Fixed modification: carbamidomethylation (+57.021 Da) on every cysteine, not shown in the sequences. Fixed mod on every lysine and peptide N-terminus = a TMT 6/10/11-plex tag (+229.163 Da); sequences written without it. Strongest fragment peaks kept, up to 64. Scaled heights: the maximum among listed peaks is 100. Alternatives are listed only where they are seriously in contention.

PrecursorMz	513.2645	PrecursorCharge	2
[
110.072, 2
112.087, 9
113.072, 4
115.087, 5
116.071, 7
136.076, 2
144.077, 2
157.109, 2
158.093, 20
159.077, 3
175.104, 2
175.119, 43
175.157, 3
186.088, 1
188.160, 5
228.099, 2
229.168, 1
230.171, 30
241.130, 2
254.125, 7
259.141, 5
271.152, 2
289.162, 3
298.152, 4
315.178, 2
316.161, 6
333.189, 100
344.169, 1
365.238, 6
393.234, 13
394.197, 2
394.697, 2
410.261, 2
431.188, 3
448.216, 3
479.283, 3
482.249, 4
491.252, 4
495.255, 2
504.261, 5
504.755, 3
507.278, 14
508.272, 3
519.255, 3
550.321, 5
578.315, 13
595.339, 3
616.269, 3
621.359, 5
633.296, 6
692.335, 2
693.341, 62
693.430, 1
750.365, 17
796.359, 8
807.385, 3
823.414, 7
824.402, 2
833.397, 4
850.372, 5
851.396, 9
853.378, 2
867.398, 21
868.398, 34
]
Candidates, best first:
1. YNADGTR - 99%
Modifications: only the fixed ones
Calculated monoisotopic mass: 1024.5141 Da
Mass error: +0.4 ppm
Order not fixed by the main ion series: none
Peak identities:
y3: 333.189
b4: 693.341
y1: 175.119
cleaved tag: 230.171
y1-NH3: 158.093
b5: 750.365
b2: 507.278
b3: 578.315
b1: 393.234
imm R-NH3: 112.087
a1: 365.238
y6: 633.296
y3-NH3: 316.161
a3: 550.321
y2-NH3: 259.141
prec-H2O 2+: 504.261
b6-H2O: 833.397
y4-NH3: 431.188
int(GT): 159.077
y4: 448.216
prec-NH3 2+: 504.755
y5: 519.255
y6-NH3: 616.269
a2: 479.283
imm Y: 136.076
y3-H2O: 315.178
y1-H2O: 157.109
int(NA): 186.088

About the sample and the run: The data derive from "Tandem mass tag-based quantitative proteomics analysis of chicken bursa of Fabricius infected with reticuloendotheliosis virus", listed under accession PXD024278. Taxonomy: Gallus gallus. Conditions of this sample: strain: specific-pathogen-free chicken; material: bursa of Fabricius; fraction: 5. Digestion enzyme: trypsin. For these measurements the instrument was Q Exactive Plus and fragmentation was done by HCD.